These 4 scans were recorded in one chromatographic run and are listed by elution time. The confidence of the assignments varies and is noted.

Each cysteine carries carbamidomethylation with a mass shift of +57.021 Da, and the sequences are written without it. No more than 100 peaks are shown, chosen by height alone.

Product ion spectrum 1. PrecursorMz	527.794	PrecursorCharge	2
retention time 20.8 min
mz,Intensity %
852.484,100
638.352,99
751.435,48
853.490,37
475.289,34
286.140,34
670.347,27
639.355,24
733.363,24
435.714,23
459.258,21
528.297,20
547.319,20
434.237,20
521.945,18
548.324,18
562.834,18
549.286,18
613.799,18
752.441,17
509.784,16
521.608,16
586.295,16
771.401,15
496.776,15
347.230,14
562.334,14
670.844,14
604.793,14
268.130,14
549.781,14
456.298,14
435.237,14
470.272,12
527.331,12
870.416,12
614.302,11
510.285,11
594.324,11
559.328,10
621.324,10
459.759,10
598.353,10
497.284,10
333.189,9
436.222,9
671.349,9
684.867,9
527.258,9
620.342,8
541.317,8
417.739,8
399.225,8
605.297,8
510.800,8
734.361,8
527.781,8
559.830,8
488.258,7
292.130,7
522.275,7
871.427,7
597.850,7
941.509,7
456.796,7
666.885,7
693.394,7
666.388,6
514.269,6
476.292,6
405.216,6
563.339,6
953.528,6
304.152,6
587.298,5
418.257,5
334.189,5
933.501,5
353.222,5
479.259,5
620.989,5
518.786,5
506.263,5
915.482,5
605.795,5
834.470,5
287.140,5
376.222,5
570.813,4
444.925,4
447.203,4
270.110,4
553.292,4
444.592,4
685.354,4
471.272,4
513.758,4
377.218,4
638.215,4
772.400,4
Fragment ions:
- y3, 347.23
- y5, 475.29
- y6, 638.35
- y7, 751.44
- y7(2+), 376.22
- y8, 852.48
- y9, 953.53
- b3, 304.15
- y6-H2O, 620.34
- y6-NH3, 621.32
- y8-H2O, 834.47
- y8-H2O(2+), 417.74
- b3-H2O, 286.14
- b4-H2O, 399.23
- prec-H2O(2+), 518.79
- YGA internal, 292.13
- LYGA internal, 405.22
- y5 iso1, 476.29
- y6 iso1, 639.36
- y7 iso1, 752.44
- y8 iso1, 853.49
Leading candidate: TTTLYGALSK (good)
Observed mass: 1053.573 Da

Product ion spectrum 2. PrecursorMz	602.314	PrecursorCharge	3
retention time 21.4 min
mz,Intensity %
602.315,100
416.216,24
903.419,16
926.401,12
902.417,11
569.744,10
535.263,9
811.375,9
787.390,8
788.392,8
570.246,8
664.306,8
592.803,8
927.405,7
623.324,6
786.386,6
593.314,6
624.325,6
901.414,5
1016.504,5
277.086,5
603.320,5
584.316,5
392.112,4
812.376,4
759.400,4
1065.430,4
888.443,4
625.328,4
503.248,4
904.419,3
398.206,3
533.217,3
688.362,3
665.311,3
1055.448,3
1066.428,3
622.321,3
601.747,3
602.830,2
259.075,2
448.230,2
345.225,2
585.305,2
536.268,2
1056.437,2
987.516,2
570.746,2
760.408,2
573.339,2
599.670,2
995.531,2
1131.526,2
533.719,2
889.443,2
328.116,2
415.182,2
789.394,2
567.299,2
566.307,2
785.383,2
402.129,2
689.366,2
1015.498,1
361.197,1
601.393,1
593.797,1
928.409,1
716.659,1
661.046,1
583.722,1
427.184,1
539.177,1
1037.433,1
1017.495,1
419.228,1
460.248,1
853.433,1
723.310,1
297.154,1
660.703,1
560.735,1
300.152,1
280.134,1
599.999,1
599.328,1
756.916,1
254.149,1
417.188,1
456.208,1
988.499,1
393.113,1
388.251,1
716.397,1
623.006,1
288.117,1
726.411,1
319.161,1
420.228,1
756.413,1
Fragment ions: nothing assigned
Leading candidate: no reliable match
Observed mass: 1803.920 Da
Seems to contain ions of: M[Oxidation]EDFESSWR/2 at m/z 601.74, with b2 277.09, y2 361.20, b3 392.11, y3 448.23, y4 535.26, b4 539.18, y5 664.31, y6 811.38, y7 926.40, y8 1055.45

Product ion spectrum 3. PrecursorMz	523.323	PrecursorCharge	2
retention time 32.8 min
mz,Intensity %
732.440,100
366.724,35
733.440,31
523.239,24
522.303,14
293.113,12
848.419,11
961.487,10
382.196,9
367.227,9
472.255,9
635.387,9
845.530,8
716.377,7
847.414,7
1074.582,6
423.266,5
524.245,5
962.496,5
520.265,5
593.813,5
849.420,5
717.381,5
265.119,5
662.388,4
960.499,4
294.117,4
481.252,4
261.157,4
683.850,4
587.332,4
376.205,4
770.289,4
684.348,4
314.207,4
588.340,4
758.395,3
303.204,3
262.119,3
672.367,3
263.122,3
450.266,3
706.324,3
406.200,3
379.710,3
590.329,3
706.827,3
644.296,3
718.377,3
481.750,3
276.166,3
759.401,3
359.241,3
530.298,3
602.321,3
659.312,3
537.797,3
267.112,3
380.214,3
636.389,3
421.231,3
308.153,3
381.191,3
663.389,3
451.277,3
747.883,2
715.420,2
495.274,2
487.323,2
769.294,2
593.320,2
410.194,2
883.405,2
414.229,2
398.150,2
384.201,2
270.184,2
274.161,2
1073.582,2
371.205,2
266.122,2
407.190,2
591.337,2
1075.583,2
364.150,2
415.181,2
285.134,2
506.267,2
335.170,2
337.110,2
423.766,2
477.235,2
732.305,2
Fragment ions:
- y3, 359.24
- y5, 635.39
- y6, 732.44
- y6(2+), 366.72
- y7, 845.53
- y7(2+), 423.27
- b3, 314.21
- y6-NH3, 715.42
- y6(2+) iso1, 367.23
- y7(2+) iso1, 423.77
- y5 iso1, 636.39
- y6 iso1, 733.44
Leading candidate: SLIPLYLAR (tentative)
Observed mass: 1044.631 Da
Probable second peptide in the scan: AGAYELLMEHFVGK/3 at m/z 522.27, with y3 303.20, y5 587.33, y6 716.38, b7 718.38, y7 847.41, b8 849.42, y8 960.50, y9 1073.58

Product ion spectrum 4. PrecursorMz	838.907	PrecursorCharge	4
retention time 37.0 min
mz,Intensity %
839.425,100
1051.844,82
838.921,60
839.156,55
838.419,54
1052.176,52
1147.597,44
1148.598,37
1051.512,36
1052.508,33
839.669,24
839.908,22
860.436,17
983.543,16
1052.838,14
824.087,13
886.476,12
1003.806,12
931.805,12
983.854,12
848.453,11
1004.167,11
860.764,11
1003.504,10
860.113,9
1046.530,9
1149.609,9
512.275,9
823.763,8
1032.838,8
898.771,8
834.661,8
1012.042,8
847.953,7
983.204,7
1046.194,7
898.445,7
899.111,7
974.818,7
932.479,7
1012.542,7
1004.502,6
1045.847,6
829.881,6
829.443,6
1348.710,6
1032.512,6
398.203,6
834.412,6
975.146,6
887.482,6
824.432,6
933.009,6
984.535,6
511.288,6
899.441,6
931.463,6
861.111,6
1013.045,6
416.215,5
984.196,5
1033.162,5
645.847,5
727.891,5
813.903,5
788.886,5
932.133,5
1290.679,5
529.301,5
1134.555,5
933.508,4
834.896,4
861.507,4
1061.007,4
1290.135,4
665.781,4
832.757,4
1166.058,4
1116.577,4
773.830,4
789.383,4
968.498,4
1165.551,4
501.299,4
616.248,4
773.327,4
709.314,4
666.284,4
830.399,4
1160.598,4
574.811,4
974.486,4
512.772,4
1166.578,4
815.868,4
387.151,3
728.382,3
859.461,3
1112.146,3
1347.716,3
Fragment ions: nothing assigned
Leading candidate: no peptide assigned
Observed mass: 3351.599 Da

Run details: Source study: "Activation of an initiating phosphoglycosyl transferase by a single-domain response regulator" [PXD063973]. The sample derives from Myxococcus xanthus DK 1622. Sample details: strain: DK1622 background; material: cells. The protease used was trypsin. The measurements used Orbitrap Exploris 480 as the mass spectrometer and HCD for fragmentation.